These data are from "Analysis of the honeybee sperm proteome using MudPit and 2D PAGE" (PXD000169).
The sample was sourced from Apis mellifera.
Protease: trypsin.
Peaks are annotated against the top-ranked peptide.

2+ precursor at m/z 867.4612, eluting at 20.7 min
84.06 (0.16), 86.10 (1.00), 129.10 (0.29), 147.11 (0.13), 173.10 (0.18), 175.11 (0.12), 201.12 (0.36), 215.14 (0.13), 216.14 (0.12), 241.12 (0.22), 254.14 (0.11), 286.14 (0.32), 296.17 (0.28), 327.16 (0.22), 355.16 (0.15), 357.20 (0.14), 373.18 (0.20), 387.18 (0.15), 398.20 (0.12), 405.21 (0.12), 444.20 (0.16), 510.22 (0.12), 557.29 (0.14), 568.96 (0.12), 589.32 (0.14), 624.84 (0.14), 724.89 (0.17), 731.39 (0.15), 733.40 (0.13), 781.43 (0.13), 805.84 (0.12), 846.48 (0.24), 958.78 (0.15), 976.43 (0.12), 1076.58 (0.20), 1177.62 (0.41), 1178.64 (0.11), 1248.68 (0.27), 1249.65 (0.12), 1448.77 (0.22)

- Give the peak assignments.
  86.10 imm L/I, 1177.62 y10, 201.12 IS internal, 286.14 b3, 129.10 y1-H2O, 1248.68 y11, 846.48 y7, 1448.77 y13, 373.18 b4, 1076.58 y9, 724.89 y13++, 355.16 b4-H2O, 387.18 y3-H2O, 557.29 b6, 624.84 y11++, 589.32 y10++, 733.40 y6, 147.11 y1, 781.43 y14++, 405.21 y3, 216.14 SK internal, 1178.64 y10 M+1

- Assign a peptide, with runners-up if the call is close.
  GDISLATTEISKLEEK (99%)

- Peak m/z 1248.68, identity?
  The ion at m/z 1248.68 is y11, corresponding to the last 11 residues (ATTEISKLEEK), charge 1+.

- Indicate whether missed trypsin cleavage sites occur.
  1, namely after K12.

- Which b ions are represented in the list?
  b3, b4 and b6.